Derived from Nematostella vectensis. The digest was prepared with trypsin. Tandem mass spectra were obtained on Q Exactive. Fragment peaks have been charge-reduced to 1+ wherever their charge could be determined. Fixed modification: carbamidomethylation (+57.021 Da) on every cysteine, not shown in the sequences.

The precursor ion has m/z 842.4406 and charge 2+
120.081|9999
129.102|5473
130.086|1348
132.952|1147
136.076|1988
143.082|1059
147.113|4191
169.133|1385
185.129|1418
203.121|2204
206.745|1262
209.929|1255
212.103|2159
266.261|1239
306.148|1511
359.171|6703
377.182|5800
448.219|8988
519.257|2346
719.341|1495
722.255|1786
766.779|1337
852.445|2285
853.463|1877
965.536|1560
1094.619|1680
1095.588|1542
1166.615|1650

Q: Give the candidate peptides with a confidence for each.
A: (+43.01)-VSFAAAELSFWTAIK
Confidence: 90%

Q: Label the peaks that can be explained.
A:
120.081	imm F
129.102	y1-H2O
130.086	y1-NH3
143.082	b1
147.113	y1
185.129	int AI
212.103	b2-H2O
306.148	int SFA
359.171	b3-H2O
377.182	b3
448.219	b4
519.257	b5
719.341	b7
965.536	y8

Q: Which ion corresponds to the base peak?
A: m/z 120.081 = imm F; the immonium ion of phenylalanine.

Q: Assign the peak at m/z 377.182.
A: The ion b3 gives the peak at m/z 377.182; it corresponds to the first 3 residues (VSF), charge 1+.

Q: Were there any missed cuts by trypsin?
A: None present.